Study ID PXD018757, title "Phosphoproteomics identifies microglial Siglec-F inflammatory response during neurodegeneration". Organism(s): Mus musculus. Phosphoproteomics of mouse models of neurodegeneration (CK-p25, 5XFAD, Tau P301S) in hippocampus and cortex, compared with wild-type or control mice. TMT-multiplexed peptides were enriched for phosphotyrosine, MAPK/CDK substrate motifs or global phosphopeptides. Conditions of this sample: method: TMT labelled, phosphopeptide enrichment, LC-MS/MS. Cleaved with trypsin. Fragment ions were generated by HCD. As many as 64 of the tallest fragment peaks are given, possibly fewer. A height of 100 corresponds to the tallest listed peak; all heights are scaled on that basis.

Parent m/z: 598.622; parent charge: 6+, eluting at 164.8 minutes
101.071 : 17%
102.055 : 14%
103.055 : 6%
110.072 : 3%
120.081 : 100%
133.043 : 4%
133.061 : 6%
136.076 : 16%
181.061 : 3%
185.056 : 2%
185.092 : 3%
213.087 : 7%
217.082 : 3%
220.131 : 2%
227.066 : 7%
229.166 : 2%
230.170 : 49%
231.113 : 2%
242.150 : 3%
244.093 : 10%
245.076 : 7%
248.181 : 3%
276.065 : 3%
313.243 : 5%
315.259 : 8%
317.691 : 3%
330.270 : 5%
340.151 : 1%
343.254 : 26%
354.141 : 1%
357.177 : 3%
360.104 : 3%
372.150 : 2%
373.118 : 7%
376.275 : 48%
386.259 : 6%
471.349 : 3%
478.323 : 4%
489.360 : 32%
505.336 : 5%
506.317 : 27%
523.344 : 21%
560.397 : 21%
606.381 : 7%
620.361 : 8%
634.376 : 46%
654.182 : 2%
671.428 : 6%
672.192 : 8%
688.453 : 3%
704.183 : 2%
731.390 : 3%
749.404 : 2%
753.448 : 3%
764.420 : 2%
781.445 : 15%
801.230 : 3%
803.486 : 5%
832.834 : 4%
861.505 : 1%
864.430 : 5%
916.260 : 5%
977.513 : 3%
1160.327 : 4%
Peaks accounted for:
376.275: y1 +K(+229.16)
489.360: y2 +L
560.397: y3 +A
688.453: y4 +Q
803.486: y5 +D
343.254: b1 +(+229.16)-I
506.317: b2 +Y
634.376: b3 +Q
781.445: b4 +F
471.349: y2-H2O
671.428: y4-NH3
764.420: b4-NH3
315.259: a1
478.323: a2
606.381: a3
753.448: a4
185.092: PD-CO internal
213.087: PD internal
217.082: DE-CO internal
227.066: DE-H2O internal
242.150: LQ internal
244.093: QD internal
245.076: DE internal
276.065: DC(+57.02) internal
357.177: LQD internal
360.104: DED internal
372.150: QDQ internal
373.118: PDC(+57.02) internal
505.336: FK(+229.16) internal
620.361: DFK(+229.16) internal
749.404: EDFK(+229.16) internal
101.071: Imm-Q
102.055: Imm-E
120.081: Imm-F
133.043: Imm-C(cam)
136.076: Imm-Y
230.170: intact tag
Top candidate: (+229.16)-IYQFPDC(+57.02)DS(+79.97)DEDEDFK(+229.16)LQDQALK(+229.16)
How sure: fairly confident
Mods: a TMT 6/10/11-plex tag on the N-terminus, carbamidomethylation on C7, phosphorylation on S9, a TMT 6/10/11-plex tag on K16 and a TMT 6/10/11-plex tag on K23
Calculated mass: 3585.6831 Da
Intensity explained: 82%
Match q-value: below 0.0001
Measured neutral mass: 3585.688 Da
Residues the ladder does not order: P5-Q18